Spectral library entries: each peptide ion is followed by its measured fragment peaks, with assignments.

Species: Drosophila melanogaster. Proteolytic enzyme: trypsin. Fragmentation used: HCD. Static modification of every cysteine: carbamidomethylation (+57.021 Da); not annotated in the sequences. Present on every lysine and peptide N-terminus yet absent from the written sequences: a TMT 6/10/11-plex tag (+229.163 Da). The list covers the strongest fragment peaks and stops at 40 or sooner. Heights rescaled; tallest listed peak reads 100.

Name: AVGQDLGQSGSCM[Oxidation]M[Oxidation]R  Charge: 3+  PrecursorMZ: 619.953
110.072, 4%
120.081, 4%
136.076, 3%
169.061, 5%
175.119, 11% "y1+"
186.088, 9% "internal GQ"
201.124, 6%
230.170, 16% "tag ion"
238.083, 4%
273.213, 7% "a1+"
284.088, 10%
301.115, 3% "internal GQD"
301.208, 22% "b1+"
372.281, 5% "a2+"
400.277, 29% "b2+"
405.193, 4% "y3-CH4SO+"
457.298, 18% "b3+"
474.325, 10%
501.225, 4%
557.362, 4% "a4+"
565.223, 6% "y4-CH4SO+"
585.357, 16% "b4+"
588.258, 5%
628.400, 5%
645.279, 16%
652.256, 4% "y5-CH4SO+"
683.357, 4% "b5-NH3+"
700.384, 100% "b5+"
709.277, 12% "y6-CH4SO+"
732.311, 21%
773.277, 3% "y6+"
796.309, 13% "y7-CH4SO+"
813.469, 7% "b6+"
860.307, 4% "y7+"
860.371, 4%
870.490, 8% "b7+"
871.494, 8% "b7+ isotope"
900.369, 4%
917.391, 11%
981.390, 4% "y9-CH4SO+"
Confidence: 0.99